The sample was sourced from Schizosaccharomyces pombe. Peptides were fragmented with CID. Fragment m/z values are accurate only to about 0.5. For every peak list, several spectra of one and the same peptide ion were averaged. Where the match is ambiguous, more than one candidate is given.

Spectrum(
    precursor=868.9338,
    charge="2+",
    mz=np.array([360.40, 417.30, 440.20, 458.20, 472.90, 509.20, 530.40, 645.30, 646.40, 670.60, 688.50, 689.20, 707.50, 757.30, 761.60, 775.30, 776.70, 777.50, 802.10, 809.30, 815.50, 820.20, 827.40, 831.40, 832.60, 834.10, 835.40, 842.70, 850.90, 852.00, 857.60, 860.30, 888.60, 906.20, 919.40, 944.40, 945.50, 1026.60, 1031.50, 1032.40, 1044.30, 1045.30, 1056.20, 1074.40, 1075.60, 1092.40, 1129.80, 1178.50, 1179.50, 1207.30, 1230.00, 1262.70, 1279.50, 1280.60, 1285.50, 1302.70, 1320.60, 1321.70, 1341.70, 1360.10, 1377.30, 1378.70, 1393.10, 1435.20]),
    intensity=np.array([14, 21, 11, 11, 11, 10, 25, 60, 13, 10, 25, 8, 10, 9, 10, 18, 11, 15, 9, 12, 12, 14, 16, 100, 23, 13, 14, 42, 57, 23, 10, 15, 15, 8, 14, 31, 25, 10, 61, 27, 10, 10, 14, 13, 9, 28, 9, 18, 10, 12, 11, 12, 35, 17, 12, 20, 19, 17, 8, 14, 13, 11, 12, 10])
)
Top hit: NTEITFSIWDLGGQR
Probability correct: 0.99
Runners-up: -
Modified residues: none
Chemical formula: C77H117N21O25
Theoretical neutral mass: 1735.8529 Da
Matched intensity: 53%
Protein match: Septum-promoting GTP-binding protein 1 (spg1, P87027)
Residues: 56-70
Peak annotations: 360.40 y3, 417.30 y4, 440.20 b4-H2O, 458.20 b4, 472.90 y8²⁺, 530.40 y5, 645.30 y6, 646.40 y6 iso1, 689.20 b6-NH3, 761.60 y13²⁺, 775.30 b7-H2O, 831.40 y7, 832.60 y7 iso1, 944.40 y8, 1031.50 y9, 1032.40 y9 iso1, 1074.40 b9-H2O, 1075.60 b9-H2O iso1, 1092.40 b9, 1178.50 y10, 1179.50 y10 iso1, 1279.50 y11, 1280.60 y11 iso1, 1302.70 b11-H2O, 1320.60 b11, 1321.70 b11 iso1